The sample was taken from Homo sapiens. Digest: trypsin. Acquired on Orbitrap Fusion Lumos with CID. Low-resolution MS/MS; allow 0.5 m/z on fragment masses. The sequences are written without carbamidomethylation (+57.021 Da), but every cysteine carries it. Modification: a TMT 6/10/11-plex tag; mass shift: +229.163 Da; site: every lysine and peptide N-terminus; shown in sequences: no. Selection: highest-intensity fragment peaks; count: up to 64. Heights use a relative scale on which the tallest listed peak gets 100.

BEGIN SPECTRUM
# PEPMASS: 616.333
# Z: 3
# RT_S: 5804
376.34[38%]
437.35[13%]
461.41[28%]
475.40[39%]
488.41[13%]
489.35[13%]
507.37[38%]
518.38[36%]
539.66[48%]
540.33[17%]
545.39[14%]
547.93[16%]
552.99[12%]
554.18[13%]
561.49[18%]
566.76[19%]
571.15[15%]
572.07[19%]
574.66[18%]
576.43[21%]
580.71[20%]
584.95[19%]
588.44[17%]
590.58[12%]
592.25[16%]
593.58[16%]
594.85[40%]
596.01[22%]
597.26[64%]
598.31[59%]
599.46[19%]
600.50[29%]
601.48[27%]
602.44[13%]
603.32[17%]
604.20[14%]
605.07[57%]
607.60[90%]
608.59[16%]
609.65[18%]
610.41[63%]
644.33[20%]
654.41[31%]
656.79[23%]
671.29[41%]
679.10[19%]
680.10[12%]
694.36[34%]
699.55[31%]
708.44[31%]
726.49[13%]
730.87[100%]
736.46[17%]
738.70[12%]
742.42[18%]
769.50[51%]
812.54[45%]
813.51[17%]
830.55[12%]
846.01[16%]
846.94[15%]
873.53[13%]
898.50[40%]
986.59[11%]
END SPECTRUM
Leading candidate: NNLQIHEDFMK
Posterior probability: 99%
Monoisotopic mass: 1845.9813 Da | Intensity explained: 35% | Bond coverage: 7 of 10 | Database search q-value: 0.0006 | Taxon: Homo sapiens | Measured neutral mass: 1845.977 Da
Peak identities: 376.34 = y1 | 475.40 = b6++ | 507.37 = y2 | 518.38 = y6++ | 539.66 = b7++ | 597.26 = b8++ | 610.41 = parent-H2O+++ | 654.41 = y3 | 671.29 = b9++ | 699.55 = b4 | 736.46 = b10++ | 769.50 = y4 | 812.54 = b5 | 813.51 = b5 isotope | 898.50 = y5